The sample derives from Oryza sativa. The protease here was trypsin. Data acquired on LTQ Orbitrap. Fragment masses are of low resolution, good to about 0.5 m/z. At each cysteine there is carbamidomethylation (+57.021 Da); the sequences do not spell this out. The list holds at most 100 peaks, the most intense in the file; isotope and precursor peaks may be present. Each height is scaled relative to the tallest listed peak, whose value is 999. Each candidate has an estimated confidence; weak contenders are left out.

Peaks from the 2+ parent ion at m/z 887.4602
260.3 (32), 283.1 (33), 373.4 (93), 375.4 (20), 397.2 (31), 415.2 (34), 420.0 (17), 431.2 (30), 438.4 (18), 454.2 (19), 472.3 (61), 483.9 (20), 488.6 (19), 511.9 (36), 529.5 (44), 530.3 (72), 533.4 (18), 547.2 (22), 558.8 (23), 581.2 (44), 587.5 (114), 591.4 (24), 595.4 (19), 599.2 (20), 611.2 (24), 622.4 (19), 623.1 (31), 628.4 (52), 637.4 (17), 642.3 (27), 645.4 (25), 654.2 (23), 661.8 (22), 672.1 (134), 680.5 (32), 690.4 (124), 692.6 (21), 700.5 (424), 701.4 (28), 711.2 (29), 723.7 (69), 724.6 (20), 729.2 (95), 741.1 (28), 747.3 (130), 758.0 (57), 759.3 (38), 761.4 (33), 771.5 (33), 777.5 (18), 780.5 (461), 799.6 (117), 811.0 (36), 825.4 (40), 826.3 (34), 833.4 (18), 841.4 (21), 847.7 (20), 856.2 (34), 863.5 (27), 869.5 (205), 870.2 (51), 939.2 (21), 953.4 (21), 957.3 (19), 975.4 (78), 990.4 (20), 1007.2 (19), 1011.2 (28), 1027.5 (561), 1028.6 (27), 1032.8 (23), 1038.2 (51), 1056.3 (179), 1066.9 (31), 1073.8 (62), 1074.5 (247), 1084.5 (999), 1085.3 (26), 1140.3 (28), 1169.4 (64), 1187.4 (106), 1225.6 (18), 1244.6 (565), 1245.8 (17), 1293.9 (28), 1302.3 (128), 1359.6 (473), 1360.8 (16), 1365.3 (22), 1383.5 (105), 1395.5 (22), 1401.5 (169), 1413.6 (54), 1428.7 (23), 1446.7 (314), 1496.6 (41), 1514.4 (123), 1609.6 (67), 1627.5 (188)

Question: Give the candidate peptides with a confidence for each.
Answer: VDLSDCGPMVLDVLLK (99%)

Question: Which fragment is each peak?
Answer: 260.3: y2, 373.4: y3, 397.2: b4-H2O, 415.2: b4, 472.3: y4, 530.3: b5, 587.5: y5, 672.1: b6-H2O, 680.5: y12 2+, 690.4: b6, 700.5: y6, 701.4: y6 isotope, 729.2: b7-H2O, 747.3: b7, 780.5: y14 2+, 799.6: y7, 957.3: b9-H2O, 975.4: b9, 1027.5: y9, 1028.6: y9 isotope, 1056.3: b10-H2O, 1074.5: b10, 1084.5: y10, 1085.3: y10 isotope, 1169.4: b11-H2O, 1187.4: b11, 1244.6: y11, 1302.3: b12, 1359.6: y12, 1383.5: b13-H2O, 1401.5: b13, 1428.7: y13-H2O, 1446.7: y13, 1496.6: b14-H2O, 1514.4: b14, 1609.6: b15-H2O, 1627.5: b15

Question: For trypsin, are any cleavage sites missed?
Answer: Zero missed sites.

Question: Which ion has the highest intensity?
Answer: m/z 1084.5 is y10: the last 10 residues (GPMVLDVLLK), charge 1+.